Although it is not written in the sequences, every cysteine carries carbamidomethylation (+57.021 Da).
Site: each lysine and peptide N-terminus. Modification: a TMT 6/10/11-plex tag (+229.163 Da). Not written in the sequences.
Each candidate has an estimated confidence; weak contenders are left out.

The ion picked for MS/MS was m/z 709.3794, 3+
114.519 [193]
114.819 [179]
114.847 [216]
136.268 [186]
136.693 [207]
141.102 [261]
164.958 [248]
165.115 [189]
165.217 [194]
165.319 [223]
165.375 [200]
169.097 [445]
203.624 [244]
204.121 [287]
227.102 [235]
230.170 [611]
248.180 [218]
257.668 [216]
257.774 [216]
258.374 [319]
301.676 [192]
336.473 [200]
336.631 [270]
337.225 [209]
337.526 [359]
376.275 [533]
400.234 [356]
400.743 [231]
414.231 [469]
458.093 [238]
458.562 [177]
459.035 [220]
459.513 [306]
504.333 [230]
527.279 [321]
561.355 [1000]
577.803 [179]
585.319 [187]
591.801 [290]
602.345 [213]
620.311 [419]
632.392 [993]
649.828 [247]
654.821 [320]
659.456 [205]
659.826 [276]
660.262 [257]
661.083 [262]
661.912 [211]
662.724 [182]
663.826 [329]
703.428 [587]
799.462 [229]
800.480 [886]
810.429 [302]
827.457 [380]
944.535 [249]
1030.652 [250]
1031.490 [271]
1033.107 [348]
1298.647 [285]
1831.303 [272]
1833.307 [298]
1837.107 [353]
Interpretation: RSEPQPEEGSPAAGQK
Match probability: 99%
Mods: only the fixed ones; Theoretical neutral mass: 2125.1169 Da; Intensity explained: 50%; Cleavages seen: 11 of 15; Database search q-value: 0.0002; Protein's organism: Mus musculus; Precursor neutral mass: 2125.116 Da
Fragment annotation: internal-PA-28 (141.102), internal-PA (169.097), internal-EP (227.102), whole tag (230.170), b3^2+ (301.676), y1 (376.275), y6^2+ (400.743), b5^2+ (414.231), y2 (504.333), b7^2+ (527.279), y3 (561.355), b3-17 (585.319), b8^2+ (591.801), b3 (602.345), b9^2+ (620.311), y4 (632.392), b10-18^2+ (654.821), b10^2+ (663.826), y5 (703.428), a5 (799.462), y6 (800.480), b5-17 (810.429), b5 (827.457), y8 (944.535)

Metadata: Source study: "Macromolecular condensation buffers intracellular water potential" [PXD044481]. Biological source: Mus musculus. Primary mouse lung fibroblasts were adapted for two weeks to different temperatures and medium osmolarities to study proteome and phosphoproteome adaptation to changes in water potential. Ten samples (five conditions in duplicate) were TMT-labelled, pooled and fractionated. Sample details: material: primary lung fibroblasts; tmt channels: control, hypoosmotic, hyperosmotic, low temperature, high temperature (duplicates) mixed in one run. Protease for the digest: trypsin. Acquisition details: instrument Q Exactive, fragmentation HCD.